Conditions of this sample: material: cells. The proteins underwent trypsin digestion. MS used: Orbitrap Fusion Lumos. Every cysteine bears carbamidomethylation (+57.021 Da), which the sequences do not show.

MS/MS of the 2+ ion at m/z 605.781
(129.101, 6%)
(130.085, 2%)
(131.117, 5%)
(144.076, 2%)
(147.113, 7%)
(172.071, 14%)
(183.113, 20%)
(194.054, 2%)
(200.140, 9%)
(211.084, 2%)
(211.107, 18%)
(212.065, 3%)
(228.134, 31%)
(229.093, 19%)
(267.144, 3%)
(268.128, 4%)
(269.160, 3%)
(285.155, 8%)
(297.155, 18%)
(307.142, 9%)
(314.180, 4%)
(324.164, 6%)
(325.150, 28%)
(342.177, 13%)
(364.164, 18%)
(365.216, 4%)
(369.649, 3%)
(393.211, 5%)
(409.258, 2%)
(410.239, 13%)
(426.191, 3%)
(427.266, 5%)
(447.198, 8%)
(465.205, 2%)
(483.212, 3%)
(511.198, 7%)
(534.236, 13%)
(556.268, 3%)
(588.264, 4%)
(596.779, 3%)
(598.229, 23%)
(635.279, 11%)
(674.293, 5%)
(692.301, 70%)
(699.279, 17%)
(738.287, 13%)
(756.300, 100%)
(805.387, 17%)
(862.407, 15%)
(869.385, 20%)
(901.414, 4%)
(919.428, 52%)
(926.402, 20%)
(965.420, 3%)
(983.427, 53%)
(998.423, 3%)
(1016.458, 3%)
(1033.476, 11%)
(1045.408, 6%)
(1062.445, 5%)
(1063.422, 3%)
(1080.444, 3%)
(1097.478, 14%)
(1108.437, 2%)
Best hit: LNGGLGTSM(ox)GCK
Chance of being right: 99%
PTMs: oxidation on M9; Formula: C47H83N15O18S2; Theoretical neutral mass: 1209.5482 Da; Bonds covered: 11 of 11; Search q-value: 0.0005
Assigned peaks: y1 +K at 147.113 | y2 +C at 307.142 | y3 +G at 364.164 | y4 +M(ox) at 511.198 | y5 +S at 598.229 | y6 +T at 699.279 | y7 +G at 756.300 | y8 +L at 869.385 | y9 +G at 926.402 | y10 +G at 983.427 | y11 +N at 1097.478 | b2 +LN at 228.134 | b3 +G at 285.155 | b4 +G at 342.177 | y1-H2O at 129.101 | y1-NH3 at 130.085 | y4-CH4SO at 447.198 | y5-CH4SO at 534.236 | y6-CH4SO at 635.279 | y7-CH4SO at 692.301 | y7-H2O at 738.287 | y7-H2O(2+) at 369.649 | y8-CH4SO at 805.387 | y8-H2O(2+) at 426.191 | y9-CH4SO at 862.407 | y10-CH4SO at 919.428 | y10-H2O at 965.420 | y10-H2O(2+) at 483.212 | y11-CH4SO at 1033.476 | y11-NH3 at 1080.444 | b2-NH3 at 211.107 | b3-H2O at 267.144 | b3-NH3 at 268.128 | b4-H2O at 324.164 | b4-NH3 at 325.150 | a2 at 200.140 | a4 at 314.180 | prec-H2O(2+) at 596.779 | int(NG-CO) at 144.076 | int(NG) at 172.071 | int(NGG) at 229.093